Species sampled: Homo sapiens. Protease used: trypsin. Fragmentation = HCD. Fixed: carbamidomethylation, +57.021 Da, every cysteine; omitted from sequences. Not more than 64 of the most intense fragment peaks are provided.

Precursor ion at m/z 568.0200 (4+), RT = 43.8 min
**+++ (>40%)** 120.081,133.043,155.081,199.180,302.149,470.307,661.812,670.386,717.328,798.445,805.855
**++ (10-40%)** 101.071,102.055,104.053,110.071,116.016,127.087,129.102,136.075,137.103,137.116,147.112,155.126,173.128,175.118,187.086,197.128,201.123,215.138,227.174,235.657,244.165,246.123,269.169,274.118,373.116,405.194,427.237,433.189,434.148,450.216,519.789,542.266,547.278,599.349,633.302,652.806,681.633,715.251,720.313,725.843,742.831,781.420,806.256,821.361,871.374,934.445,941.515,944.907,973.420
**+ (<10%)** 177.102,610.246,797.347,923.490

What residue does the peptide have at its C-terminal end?
Lysine, i.e. K.

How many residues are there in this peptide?
Residue count: 21.

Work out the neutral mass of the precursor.
Neutral mass = 4 × (m/z − 1.00728) = 2268.051 Da.

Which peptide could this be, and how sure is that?
#1 IIPGFMCQGGDFTRPN[Deamidated]GTGDK - 90%

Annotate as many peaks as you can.
101.071: imm. Q, 104.053: imm. M, 120.081: imm. F, 129.102: y1-H2O, 133.043: imm. C(cam), 147.112: y1, 199.180: a2, 227.174: b2, 547.278: y10(2+), 633.302: y12(2+), 652.806: y13-H2O(2+), 661.812: y13(2+), 681.633: y19(3+), 717.328: y14-NH3(2+), 725.843: y14(2+), 797.347: y15-NH3(2+), 805.855: y15(2+), 871.374: y16(2+), 944.907: y17(2+), 973.420: y18(2+)

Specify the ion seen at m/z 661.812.
m/z 661.812, ion y13(2+), the last 13 residues (GGDFTRPNGTGDK), charge 2+.

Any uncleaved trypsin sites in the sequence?
None.

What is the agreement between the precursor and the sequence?
Error in ppm: +9.0 (calculated m/z 568.0149).

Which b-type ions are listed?
b2.